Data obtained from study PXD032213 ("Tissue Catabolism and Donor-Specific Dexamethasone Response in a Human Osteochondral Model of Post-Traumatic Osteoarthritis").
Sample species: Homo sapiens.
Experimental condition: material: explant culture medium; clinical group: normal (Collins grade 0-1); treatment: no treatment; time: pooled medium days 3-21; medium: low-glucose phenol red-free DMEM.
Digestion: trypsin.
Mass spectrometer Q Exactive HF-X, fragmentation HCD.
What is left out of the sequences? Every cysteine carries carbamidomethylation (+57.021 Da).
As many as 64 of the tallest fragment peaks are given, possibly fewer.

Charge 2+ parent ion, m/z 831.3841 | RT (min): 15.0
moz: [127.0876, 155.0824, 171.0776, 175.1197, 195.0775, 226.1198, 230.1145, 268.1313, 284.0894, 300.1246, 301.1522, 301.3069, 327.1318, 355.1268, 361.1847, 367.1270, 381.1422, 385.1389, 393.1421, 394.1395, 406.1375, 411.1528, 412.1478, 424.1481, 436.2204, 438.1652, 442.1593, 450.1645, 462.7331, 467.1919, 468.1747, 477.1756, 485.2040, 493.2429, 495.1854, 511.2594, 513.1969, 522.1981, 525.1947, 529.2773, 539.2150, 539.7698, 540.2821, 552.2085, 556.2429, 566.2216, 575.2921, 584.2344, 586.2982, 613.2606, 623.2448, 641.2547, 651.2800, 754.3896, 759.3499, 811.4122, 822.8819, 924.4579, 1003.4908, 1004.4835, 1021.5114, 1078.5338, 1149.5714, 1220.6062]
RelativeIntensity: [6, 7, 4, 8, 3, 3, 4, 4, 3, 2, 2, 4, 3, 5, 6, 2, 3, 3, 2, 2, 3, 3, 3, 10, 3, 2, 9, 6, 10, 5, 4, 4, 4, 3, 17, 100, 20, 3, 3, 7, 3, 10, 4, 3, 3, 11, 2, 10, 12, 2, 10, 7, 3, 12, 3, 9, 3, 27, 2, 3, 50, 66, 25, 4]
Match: GNEGP(ox)P(ox)GPPGPAGSPGER (40%)
Observed mass: 1660.754 Da
Peak assignments: 127.0876 int(GP-28); 155.0824 int(GP); 171.0776 int(GP(ox)); 175.1197 y1; 226.1198 int(GPA); 268.1313 int(P(ox)GP); 284.0894 b3-17; 361.1847 y3; 462.7331 y10^2+; 511.2594 y11^2+; 539.7698 y12^2+; 556.2429 a6; 566.2216 b6-18; 584.2344 b6; 613.2606 a7; 623.2448 b7-18; 641.2547 b7; 924.4579 y10; 1004.4835 y11-17; 1021.5114 y11; 1078.5338 y12